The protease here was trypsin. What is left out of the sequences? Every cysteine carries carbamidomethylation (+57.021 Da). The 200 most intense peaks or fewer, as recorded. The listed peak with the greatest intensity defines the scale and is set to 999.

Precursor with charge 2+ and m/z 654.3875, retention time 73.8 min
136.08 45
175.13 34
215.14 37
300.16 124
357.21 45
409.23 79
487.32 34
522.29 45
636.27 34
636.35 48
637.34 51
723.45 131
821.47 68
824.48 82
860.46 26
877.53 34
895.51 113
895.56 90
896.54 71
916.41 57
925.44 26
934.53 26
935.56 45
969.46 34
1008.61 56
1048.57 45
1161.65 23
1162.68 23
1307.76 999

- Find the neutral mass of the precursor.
  1306.760 Da, which is the difference m/z − 1.00728 multiplied by 2.

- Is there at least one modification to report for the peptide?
  The answer is no.

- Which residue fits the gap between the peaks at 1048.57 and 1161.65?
  Gap 113.08: leucine or isoleucine (L/I), residue mass 113.08.

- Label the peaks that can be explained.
  487.32 y4 | 723.45 y6 +HV | 824.48 y7 +T | 1008.61 y9 +IA | 300.16 b3 +GEL | 821.47 b8 | 934.53 b9 +I | 1048.57 b10 +N | 1161.65 b11 +L | 357.21 y3-NH3 | 877.53 y8-H2O | 1307.76 parent

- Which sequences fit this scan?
  GELIATHVINLK (0.99)